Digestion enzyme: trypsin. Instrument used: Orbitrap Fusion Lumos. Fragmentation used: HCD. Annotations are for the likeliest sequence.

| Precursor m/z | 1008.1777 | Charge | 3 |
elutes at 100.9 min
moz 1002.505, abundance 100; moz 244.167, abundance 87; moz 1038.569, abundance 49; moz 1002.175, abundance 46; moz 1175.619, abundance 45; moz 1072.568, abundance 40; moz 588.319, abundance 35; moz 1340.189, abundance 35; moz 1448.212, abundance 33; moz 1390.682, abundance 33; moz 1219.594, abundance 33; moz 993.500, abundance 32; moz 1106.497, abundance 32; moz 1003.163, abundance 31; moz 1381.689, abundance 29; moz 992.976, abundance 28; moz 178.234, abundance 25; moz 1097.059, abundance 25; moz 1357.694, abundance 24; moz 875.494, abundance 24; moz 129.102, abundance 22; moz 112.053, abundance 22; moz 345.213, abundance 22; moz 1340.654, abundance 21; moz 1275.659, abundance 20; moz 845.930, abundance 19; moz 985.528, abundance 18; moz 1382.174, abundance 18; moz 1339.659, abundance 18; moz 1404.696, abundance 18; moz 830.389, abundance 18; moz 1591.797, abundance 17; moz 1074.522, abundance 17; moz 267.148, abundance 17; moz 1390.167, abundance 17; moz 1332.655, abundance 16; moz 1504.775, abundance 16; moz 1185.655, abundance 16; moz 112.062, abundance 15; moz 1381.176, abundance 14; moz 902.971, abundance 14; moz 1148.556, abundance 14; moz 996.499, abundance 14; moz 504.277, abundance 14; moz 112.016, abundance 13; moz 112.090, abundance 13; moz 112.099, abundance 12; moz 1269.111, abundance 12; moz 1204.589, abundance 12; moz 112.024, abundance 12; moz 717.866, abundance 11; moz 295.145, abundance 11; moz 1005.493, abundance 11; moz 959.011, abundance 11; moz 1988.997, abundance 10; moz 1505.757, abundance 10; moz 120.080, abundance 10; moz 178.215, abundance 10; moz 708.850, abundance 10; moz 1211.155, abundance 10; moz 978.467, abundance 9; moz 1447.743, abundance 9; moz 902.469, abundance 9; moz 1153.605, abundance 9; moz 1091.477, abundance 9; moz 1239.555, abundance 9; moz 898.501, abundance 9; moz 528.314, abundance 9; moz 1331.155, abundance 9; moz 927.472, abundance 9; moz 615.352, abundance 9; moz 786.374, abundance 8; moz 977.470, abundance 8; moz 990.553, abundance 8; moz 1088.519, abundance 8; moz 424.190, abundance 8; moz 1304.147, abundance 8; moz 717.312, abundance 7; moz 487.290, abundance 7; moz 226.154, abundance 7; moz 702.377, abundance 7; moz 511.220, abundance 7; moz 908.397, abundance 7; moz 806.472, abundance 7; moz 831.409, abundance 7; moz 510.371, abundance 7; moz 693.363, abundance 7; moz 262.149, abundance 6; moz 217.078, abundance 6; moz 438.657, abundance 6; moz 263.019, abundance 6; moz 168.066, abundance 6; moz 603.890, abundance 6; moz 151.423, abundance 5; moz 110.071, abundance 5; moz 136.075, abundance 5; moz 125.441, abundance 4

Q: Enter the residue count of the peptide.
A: Number of residues: 26.

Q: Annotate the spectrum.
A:
244.167: y2
345.213: y3
487.290: y5
615.352: y6
875.494: y8
1038.569: y9
1175.619: y10
588.319: y10^2
702.377: y12^2
845.930: y15^2
902.469: y16^2
959.011: y17^2
1097.059: y19^2
1153.605: y20^2
717.312: b6
830.389: b7
977.470: b8
1106.497: b9
1219.594: b10
1332.655: b11
1504.775: b13
992.976: b17^2
1074.522: b18^2
1204.589: b20^2
1304.147: b22^2
1339.659: b23^2
1390.167: b24^2
129.102: y1-H2O
226.154: y2-H2O
693.363: y12-H2O^2
708.850: b12-NH3^2
1331.155: b23-NH3^2
1381.176: b24-H2O^2
1381.689: b24-NH3^2
1002.175: prec-H2O^3
1002.505: prec-NH3^3
110.071: immonium H
120.080: immonium F
136.075: immonium Y
902.971: y16^2 13C
978.467: b8 13C

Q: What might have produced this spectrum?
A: KSEEENLFEIITADEVHYFLQAATPK
Confidence in the match: 0.99

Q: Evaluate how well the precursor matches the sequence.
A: theoretical_mz=1008.1730; error=+4.7 ppm.

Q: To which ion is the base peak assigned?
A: Assignment for m/z 1002.505: prec-NH3^3, i.e. the whole peptide after loss of ammonia.

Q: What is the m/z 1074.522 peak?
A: m/z 1074.522 corresponds to b18^2, i.e. the first 18 residues (KSEEENLFEIITADEVHY), charge 2+.

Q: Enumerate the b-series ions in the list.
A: b6, b7, b8, b9, b10, b11, b13, b17, b18, b20, b22, b23 and b24.